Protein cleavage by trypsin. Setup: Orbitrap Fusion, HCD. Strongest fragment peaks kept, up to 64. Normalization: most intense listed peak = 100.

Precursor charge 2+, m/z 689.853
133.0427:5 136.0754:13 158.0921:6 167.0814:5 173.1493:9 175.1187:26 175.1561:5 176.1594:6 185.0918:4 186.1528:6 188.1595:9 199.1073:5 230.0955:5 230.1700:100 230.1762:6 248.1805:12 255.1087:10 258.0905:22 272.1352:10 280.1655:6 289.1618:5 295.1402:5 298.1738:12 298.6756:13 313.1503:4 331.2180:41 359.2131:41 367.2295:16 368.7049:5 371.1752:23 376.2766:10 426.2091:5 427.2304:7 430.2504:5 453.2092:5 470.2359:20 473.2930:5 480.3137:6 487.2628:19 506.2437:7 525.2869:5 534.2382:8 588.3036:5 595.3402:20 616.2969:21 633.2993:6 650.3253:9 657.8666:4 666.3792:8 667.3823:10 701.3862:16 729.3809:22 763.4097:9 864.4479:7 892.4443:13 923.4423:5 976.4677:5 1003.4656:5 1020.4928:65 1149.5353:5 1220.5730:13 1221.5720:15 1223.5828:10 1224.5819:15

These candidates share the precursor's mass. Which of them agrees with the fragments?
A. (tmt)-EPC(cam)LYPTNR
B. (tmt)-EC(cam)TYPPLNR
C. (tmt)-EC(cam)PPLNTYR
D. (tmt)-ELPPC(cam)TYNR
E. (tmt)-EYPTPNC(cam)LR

Option: A; peptide: (tmt)-EPC(cam)LYPTNR.

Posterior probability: 99%
Peaks accounted for: 175.1187: y1, 289.1618: y2, 487.2628: y4, 650.3253: y5, 763.4097: y6, 923.4423: y7, 1020.4928: y8, 359.2131: b1, 616.2969: b3, 729.3809: b4, 892.4443: b5, 158.0921: y1-NH3, 272.1352: y2-NH3, 470.2359: y4-NH3, 633.2993: y5-NH3, 1003.4656: y8-NH3, 331.2180: a1, 588.3036: a3, 701.3862: a4, 864.4479: a5, 199.1073: int. PT, 230.0955: int. PC(cam)-CO, 258.0905: int. PC(cam), 295.1402: int. PTN-H2O, 313.1503: int. PTN, 371.1752: int. PC(cam)L, 534.2382: int. PC(cam)LY, 133.0427: C(cam) immonium, 136.0754: Y immonium, 230.1700: tag ion